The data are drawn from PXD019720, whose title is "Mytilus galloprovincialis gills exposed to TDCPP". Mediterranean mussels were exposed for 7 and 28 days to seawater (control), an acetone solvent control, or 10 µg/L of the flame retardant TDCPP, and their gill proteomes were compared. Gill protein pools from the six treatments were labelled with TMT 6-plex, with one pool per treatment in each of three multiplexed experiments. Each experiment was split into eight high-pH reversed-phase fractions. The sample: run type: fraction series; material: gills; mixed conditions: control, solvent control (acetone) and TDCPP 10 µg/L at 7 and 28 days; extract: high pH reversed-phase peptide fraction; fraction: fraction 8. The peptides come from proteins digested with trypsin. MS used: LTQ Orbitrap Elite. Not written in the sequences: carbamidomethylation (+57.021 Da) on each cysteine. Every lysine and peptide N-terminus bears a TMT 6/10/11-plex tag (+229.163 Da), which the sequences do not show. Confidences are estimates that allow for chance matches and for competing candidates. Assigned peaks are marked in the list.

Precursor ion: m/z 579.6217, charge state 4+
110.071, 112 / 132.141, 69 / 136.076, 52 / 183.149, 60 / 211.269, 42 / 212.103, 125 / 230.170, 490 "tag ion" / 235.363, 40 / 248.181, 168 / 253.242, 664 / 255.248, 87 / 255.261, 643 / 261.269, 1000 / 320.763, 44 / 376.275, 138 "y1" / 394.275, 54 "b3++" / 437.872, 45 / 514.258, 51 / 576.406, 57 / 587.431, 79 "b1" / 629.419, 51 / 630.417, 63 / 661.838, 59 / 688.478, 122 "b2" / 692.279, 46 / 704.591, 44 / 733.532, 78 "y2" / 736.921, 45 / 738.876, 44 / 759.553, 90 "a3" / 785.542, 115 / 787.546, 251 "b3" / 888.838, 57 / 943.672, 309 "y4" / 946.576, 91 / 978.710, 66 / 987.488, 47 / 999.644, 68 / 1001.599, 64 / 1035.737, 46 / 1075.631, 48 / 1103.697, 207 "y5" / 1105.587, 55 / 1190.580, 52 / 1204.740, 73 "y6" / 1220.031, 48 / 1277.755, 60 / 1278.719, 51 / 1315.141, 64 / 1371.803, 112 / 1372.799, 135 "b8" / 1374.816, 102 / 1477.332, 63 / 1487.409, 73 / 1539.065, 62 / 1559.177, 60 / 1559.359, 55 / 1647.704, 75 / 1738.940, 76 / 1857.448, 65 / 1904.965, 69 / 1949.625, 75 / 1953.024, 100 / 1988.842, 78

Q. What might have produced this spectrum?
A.
* KTVPNLTCPIKK - 99%

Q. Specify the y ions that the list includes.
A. y1, y2, y4, y5 and y6.

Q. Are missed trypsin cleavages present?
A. The missed-cleavage count is 2, with no cut after K1 and K11.

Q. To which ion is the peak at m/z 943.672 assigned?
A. Ion: y4. m/z: 943.672. Corresponds to the last 4 residues (PIKK), charge 1+.